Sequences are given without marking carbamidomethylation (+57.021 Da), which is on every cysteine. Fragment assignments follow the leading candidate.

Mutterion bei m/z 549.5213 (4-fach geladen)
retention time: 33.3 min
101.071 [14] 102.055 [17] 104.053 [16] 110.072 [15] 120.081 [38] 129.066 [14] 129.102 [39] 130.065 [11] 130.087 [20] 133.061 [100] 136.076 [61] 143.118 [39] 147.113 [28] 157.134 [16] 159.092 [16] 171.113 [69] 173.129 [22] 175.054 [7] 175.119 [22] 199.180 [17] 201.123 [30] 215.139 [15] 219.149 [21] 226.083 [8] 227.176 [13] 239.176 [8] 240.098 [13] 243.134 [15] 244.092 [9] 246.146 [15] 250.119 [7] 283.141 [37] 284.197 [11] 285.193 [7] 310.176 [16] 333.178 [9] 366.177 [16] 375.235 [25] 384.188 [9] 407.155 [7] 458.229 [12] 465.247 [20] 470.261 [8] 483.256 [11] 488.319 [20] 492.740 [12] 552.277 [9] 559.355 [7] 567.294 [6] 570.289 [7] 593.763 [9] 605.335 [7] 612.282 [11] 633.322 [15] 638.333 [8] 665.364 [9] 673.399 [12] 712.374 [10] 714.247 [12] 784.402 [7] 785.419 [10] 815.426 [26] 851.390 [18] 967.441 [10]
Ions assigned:
y1 +K 147.113
y2 +Y 310.176
y4 +AW 567.294
y5 +A 638.333
b2 +LL 227.176
b4 +EN 470.261
b5 +Y 633.322
y1-H2O 129.102
y1-NH3 130.087
y8-H2O++ 458.229
a2 199.180
int ENY 407.155
immonium Q 101.071
immonium E 102.055
immonium H 110.072
immonium Y 136.076
immonium W 159.092
First choice: LLENYVIEQCTGHAAWYK (prob. 90%)
Mods: only the fixed ones
Elemental formula: C100H147N25O29S
Theoretical neutral mass: 2194.0517 Da
Intensity explained: 27%
Protein match: Lectin (LOC106597314, A0A1S3QVR5)
Residues: 31-48
Protein's organism: Salmo salar
Observed mass: 2194.056 Da
Residues whose order the peaks leave open: E3-N4, V6-H13, A15-W16
Looks chimeric with: AILHNYMENAITVR, charge 3, m/z 548.95; its peaks: y1 175.119, y3 375.235, y4 488.319, y5 559.355, y6 673.399, b6 712.374

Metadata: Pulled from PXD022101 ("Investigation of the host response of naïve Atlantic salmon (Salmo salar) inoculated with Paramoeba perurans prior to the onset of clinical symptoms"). Species: Salmo salar. Experimental condition: material: blood serum. The digest was prepared with trypsin. Instrument: Q Exactive, HCD.